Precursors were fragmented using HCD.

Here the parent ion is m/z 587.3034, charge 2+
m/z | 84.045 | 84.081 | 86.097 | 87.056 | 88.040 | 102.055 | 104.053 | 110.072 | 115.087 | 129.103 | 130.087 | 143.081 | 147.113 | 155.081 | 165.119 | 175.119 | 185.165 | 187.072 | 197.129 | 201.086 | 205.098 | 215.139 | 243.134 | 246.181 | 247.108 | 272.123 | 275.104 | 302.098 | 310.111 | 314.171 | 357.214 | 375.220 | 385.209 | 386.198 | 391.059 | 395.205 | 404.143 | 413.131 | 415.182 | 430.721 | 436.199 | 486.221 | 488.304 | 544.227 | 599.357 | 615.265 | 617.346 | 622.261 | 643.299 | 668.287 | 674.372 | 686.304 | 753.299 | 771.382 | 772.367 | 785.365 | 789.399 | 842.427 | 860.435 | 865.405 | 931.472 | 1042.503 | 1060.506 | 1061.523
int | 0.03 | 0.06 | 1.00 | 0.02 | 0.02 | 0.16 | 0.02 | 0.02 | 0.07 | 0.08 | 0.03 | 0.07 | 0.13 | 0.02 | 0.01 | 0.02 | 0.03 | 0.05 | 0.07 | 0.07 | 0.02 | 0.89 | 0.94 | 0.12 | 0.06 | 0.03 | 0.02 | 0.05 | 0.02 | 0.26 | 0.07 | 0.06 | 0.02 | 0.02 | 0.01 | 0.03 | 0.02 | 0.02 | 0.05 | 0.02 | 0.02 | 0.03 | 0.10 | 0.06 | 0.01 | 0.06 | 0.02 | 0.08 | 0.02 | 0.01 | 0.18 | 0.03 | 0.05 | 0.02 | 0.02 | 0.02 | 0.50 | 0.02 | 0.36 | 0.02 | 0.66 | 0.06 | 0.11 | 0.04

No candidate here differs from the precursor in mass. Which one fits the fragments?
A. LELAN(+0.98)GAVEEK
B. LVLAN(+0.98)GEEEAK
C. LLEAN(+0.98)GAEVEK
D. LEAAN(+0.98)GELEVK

D
b and y ions matched: 4 for A, 2 for B, 3 for C and 16 for D.

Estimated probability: 0.99
Explained peaks: 84.045 -> immonium E-H2O | 84.081 -> immonium K-NH3 | 86.097 -> immonium L/I | 102.055 -> immonium E | 115.087 -> int AA-CO | 129.103 -> y1-H2O | 130.087 -> y1-NH3 | 143.081 -> int AA | 147.113 -> y1 | 187.072 -> int AN(+0.98) | 201.086 -> int EA | 215.139 -> a2 | 243.134 -> b2 | 246.181 -> y2 | 272.123 -> int EAA | 302.098 -> int N(+0.98)GE | 314.171 -> b3 | 357.214 -> y3-H2O | 375.220 -> y3 | 385.209 -> b4 | 386.198 -> y7-H2O^2+ | 395.205 -> y7^2+ | 415.182 -> int N(+0.98)GEL | 430.721 -> y8^2+ | 488.304 -> y4 | 617.346 -> y5 | 668.287 -> b7-H2O | 674.372 -> y6 | 686.304 -> b7 | 771.382 -> y7-H2O | 772.367 -> y7-NH3 | 789.399 -> y7 | 842.427 -> y8-H2O | 860.435 -> y8 | 931.472 -> y9 | 1042.503 -> y10-H2O | 1060.506 -> y10